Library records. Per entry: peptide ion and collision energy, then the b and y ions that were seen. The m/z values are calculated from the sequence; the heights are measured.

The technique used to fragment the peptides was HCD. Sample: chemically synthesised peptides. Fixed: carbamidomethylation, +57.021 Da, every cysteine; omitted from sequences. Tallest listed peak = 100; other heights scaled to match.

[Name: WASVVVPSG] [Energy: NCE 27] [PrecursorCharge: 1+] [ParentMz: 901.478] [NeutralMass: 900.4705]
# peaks
[163.071, 1%] y2, [258.124, 13%] b2,
[260.124, 49%] y3, [345.156, 16%] b3,
[359.193, 29%] y4, [444.224, 31%] b4,
[458.261, 1%] y5, [543.293, 100%] b5,
[642.361, 47%] b6, [739.414, 2%] b7,
[826.446, 1%] b8

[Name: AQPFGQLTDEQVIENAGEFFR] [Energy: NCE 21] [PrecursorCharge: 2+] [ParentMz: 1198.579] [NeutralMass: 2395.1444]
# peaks
[175.119, 6%] y1, [200.103, 5%] b2,
[322.187, 8%] y2, [469.256, 10%] y3,
[655.320, 8%] y5, [655.330, 8%] y11 2+,
[726.357, 6%] y6, [742.388, 9%] b7,
[840.400, 9%] y7, [843.436, 5%] b8,
[958.463, 6%] b9, [969.442, 11%] y8,
[1082.526, 11%] y9, [1087.505, 4%] b10,
[1099.032, 100%] y19 2+, [1215.564, 5%] b11,
[1314.632, 6%] b12, [1427.717, 7%] b13,
[1553.723, 5%] y13, [1654.771, 7%] y14

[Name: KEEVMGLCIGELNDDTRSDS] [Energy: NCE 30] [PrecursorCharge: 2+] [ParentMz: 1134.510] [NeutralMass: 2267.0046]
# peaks
[258.145, 19%] b2, [387.187, 16%] b3,
[464.210, 8%] y4, [486.256, 28%] b4,
[565.258, 100%] y5, [617.296, 37%] b5,
[674.318, 13%] b6, [680.285, 43%] y6,
[787.402, 42%] b7, [795.312, 9%] y7,
[909.354, 17%] y8, [947.432, 22%] b8,
[980.959, 10%] b17 2+, [1022.439, 30%] y9,
[1060.517, 23%] b9, [1081.988, 46%] b19 2+,
[1117.538, 12%] b10, [1151.481, 9%] y10,
[1208.503, 74%] y11, [1246.581, 13%] b11,
[1321.587, 20%] y12, [1481.617, 23%] y13

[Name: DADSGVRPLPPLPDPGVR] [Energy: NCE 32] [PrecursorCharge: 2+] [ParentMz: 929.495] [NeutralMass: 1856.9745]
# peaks
[175.119, 4%] y1, [428.262, 100%] y4,
[446.152, 1%] b5, [640.341, 1%] y6,
[701.321, 2%] b7, [778.949, 10%] y15 2+,
[871.981, 4%] y17 2+, [911.458, 3%] b9,
[947.531, 2%] y9, [1157.668, 2%] y11,
[1218.648, 2%] b12, [1315.700, 2%] b13,
[1430.727, 37%] b14

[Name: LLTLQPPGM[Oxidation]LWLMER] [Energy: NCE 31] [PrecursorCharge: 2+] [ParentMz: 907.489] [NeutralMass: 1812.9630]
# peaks
[175.119, 5%] y1, [227.175, 11%] b2,
[304.162, 1%] y2, [328.223, 23%] b3,
[435.202, 2%] y3, [441.307, 4%] b4,
[548.286, 5%] y4, [569.366, 5%] b5,
[574.783, 7%] y9 2+, [623.310, 74%] y10 2+,
[734.365, 2%] y5, [1051.506, 2%] y8,
[1148.559, 12%] y9, [1245.612, 100%] y10,
[1373.670, 8%] y11

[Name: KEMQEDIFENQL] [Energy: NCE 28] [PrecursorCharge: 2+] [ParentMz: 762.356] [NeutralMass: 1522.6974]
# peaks
[132.102, 7%] y1, [258.145, 3%] b2,
[260.160, 19%] y2, [374.203, 17%] y3,
[389.185, 8%] b3, [437.702, 2%] b7 2+,
[503.246, 6%] y4, [511.237, 5%] b8 2+,
[517.244, 10%] b4, [575.758, 7%] b9 2+,
[632.779, 12%] b10 2+, [646.286, 16%] b5,
[650.314, 11%] y5, [696.809, 36%] b11 2+,
[761.313, 35%] b6, [763.398, 2%] y6,
[874.398, 100%] b7, [1021.466, 60%] b8,
[1150.509, 46%] b9, [1264.551, 15%] b10,
[1392.610, 2%] b11

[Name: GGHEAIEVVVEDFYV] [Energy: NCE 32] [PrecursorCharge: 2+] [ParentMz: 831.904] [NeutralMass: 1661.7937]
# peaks
[281.150, 47%] y2, [397.196, 21%] b8 2+,
[446.730, 23%] b9 2+, [452.189, 20%] b5,
[496.264, 20%] b10 2+, [565.273, 28%] b6,
[694.315, 39%] b7, [793.384, 86%] b8,
[892.452, 100%] b9, [991.521, 24%] b10,
[1120.563, 9%] b11, [1235.590, 29%] b12,
[1382.659, 16%] b13